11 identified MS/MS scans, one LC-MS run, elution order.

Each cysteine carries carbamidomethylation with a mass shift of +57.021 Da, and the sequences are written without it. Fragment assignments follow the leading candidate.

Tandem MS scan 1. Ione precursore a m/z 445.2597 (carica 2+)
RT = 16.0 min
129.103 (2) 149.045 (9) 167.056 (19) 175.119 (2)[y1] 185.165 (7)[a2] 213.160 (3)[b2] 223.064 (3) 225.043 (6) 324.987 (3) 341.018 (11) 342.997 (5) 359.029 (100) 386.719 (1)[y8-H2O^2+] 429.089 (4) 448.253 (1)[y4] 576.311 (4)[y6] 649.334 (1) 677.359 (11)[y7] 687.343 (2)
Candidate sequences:
1. VLTGATATR	very likely
Modifications: none; Intensity explained: 15%; Protein match: Uncharacterized GMC-type oxidoreductase Rv1279 (Rv1279, P9WMV5); Residues: 215-223

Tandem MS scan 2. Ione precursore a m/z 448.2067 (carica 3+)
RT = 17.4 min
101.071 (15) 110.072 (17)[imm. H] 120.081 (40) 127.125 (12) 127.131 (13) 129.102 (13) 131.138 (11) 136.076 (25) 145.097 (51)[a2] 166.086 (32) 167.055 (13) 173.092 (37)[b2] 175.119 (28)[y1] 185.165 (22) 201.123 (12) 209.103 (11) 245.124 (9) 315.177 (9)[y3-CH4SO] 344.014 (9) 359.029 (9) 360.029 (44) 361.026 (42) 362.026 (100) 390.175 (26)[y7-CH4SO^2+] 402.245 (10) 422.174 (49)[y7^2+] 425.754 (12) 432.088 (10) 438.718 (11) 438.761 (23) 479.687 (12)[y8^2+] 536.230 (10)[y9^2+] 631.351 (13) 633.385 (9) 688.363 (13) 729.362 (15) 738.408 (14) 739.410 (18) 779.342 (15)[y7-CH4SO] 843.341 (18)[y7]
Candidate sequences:
1. TAVLDPDHDGM(ox)R	very likely
Modifications: oxidation on M11; Intensity explained: 32%; Protein match: Probable multifunctional mycocerosic acid synthase membrane-associated Mas (mas, I6Y231); Residues: 1411-1422

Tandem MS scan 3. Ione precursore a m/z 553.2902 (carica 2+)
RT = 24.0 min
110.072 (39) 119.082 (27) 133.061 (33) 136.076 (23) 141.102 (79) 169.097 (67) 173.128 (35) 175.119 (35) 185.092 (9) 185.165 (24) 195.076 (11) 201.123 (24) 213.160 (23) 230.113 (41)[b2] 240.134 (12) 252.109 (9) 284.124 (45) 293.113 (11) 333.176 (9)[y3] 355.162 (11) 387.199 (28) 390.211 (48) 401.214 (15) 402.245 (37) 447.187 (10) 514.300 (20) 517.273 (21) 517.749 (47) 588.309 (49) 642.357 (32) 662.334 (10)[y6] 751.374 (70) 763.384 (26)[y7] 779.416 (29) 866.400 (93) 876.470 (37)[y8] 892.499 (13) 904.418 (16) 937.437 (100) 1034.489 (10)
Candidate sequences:
1. TQLTSEIADK	very likely
Modifications: none; Intensity explained: 10%; Protein match: NADH-quinone oxidoreductase subunit G (nuoG, P9WIV9); Residues: 89-98
Likely also present: APADYADLNR [z=2] - b2 169.097, y1 175.119, b3 240.134, b4 355.162, y3 402.245, y4 517.273, y5 588.309, y6 751.374, y7 866.400, y8 937.437, y9 1034.489

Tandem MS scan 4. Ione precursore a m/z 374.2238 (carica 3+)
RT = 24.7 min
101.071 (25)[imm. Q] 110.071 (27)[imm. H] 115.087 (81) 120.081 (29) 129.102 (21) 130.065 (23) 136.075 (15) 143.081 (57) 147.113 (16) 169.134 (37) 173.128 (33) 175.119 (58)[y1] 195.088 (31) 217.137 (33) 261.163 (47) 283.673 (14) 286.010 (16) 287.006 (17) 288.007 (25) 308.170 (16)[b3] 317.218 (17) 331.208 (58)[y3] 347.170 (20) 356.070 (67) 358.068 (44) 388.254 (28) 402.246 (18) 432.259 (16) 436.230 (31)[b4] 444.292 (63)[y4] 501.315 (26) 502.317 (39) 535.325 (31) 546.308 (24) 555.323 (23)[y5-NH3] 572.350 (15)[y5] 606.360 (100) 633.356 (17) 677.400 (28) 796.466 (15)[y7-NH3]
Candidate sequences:
1. LGHQIQLGVR	near certain
Modifications: none; Intensity explained: 26%; Protein match: Chromosomal replication initiator protein DnaA (dnaA, P9WNW3); Residues: 90-99

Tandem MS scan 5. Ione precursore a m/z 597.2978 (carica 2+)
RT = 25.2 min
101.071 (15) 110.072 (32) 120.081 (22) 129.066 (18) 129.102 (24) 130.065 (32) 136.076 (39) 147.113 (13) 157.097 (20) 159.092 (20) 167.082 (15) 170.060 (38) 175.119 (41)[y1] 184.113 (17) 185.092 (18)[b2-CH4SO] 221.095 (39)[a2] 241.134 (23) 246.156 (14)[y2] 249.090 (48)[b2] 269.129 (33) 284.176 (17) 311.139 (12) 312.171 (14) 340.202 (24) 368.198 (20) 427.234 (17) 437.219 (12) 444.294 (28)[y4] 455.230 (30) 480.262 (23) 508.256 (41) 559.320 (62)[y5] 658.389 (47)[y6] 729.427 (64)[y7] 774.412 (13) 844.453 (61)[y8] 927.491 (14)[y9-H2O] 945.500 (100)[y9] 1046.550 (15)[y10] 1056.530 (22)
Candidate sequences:
1. M(ox)TTDAVDVVAR	near certain
Modifications: oxidation on M1; Intensity explained: 48%; Protein match: Possible protease IV SppA (Endopeptidase IV) (Signal peptide peptidase) (sppA, P95072); Residues: 510-520

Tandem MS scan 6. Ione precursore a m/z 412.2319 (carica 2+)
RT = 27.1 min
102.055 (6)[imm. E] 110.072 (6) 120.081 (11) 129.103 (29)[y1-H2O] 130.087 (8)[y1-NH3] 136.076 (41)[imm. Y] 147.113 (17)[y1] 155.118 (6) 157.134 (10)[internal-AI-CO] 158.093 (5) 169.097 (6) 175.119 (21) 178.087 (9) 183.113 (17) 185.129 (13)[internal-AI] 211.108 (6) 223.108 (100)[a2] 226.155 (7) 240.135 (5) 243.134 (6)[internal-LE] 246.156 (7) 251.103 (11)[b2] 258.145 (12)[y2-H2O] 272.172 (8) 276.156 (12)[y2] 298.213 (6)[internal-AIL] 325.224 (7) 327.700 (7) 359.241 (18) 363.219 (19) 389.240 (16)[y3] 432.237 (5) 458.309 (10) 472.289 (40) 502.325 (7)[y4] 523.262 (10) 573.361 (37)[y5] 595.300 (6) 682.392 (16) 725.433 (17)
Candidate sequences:
1. SYAILEK	near certain
Modifications: none; Intensity explained: 55%; Protein match: FAD-containing monooxygenase EthA (ethA, P9WNF9); Residues: 31-37

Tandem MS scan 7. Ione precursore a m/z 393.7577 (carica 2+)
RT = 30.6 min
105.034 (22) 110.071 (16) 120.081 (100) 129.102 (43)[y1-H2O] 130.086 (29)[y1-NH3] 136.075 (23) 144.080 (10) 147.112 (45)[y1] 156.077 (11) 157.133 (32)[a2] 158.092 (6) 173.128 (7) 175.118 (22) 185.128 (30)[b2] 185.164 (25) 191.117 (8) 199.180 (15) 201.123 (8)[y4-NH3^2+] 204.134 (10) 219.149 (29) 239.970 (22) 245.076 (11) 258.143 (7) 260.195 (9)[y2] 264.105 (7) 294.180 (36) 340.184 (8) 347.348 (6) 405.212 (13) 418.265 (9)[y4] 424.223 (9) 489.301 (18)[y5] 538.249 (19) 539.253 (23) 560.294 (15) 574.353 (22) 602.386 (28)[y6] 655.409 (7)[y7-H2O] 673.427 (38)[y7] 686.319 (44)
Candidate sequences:
1. IALAGTLK	near certain
Modifications: none; Intensity explained: 35%

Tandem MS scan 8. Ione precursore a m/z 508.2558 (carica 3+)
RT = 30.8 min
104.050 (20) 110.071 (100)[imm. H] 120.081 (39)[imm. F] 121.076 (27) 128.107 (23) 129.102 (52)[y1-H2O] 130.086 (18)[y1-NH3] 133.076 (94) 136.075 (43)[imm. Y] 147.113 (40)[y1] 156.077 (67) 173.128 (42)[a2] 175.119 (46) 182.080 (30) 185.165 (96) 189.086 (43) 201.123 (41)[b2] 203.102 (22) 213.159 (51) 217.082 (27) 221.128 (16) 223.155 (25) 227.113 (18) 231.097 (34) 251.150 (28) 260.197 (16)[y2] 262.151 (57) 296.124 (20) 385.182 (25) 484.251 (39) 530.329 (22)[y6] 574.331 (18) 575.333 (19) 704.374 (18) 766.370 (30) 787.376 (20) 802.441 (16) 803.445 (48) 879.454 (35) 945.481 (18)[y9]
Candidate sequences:
1. VTETFDYHAAGAIK	very likely
Modifications: none; Intensity explained: 30%; Protein match: Uncharacterized protein Rv0088 (Rv0088, P9WM73); Residues: 176-189

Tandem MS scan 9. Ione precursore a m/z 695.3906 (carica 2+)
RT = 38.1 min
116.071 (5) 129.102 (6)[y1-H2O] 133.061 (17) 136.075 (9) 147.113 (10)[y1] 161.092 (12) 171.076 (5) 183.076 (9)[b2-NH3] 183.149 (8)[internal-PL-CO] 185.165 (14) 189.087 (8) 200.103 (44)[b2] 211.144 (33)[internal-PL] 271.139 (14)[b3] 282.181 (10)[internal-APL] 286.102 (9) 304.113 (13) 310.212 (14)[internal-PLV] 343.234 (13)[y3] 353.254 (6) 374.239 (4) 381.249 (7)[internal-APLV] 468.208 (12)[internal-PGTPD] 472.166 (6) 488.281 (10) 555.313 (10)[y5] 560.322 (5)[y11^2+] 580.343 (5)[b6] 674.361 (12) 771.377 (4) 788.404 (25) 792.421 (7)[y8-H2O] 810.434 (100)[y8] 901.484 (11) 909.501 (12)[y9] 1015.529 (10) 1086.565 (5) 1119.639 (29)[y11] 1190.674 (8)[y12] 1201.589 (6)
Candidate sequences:
1. AQAPLVPGTPDPVK	near certain
Modifications: none; Intensity explained: 65%; Protein match: Biotin-dependent acyl-coenzyme A carboxylase alpha3 subunit (accA3, P96890); Residues: 136-149
Likely also present: TSDANINWNNLK [z=2] - b2 189.087, b3 304.113, y3 374.239, y4 488.281, y5 674.361, y6 788.404, y7 901.484, y8 1015.529, y9 1086.565, y10 1201.589

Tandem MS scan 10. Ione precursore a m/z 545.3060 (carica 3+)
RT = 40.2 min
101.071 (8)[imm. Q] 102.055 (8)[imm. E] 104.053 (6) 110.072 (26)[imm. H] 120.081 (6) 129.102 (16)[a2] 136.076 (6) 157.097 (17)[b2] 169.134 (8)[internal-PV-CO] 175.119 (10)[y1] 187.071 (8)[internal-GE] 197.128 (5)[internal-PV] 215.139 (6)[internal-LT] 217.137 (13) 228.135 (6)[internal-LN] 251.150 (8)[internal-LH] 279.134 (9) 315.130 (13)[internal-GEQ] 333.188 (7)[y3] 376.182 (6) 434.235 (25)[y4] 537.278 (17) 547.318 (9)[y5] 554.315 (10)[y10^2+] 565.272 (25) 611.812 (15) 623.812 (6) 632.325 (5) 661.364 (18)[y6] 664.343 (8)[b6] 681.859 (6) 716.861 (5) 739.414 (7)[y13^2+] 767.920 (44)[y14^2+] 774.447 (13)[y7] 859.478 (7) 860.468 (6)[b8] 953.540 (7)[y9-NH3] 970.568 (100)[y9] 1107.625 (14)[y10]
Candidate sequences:
1. VGEQLHPVLNLTSAR	near certain
Modifications: none; Intensity explained: 76%; Protein match: ESX-3 secretion system ATPase EccB3 (eccB3, P9WNR3); Residues: 119-133

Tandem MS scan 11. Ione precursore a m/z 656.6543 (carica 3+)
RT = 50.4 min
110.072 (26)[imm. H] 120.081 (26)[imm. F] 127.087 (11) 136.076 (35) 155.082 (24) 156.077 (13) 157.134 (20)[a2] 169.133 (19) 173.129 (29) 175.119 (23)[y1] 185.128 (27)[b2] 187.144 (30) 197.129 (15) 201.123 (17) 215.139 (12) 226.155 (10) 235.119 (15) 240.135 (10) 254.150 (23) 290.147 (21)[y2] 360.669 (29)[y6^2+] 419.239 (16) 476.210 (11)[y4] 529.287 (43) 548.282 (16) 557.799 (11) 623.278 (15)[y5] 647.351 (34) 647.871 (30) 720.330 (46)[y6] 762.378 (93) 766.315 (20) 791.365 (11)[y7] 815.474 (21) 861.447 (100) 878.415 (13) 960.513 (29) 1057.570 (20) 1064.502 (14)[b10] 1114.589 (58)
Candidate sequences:
1. LAVLDQHGDDLAPFADDR	very likely
Modifications: none; Intensity explained: 26%

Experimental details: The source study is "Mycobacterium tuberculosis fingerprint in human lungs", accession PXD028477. The study covers Homo sapiens and Mycobacterium tuberculosis H37Rv. Conditions of this sample: material: exhaled breath condensate; extract: total protein, trypsin digest. Proteins were proteolysed with trypsin. MS instrument: Q Exactive HF-X.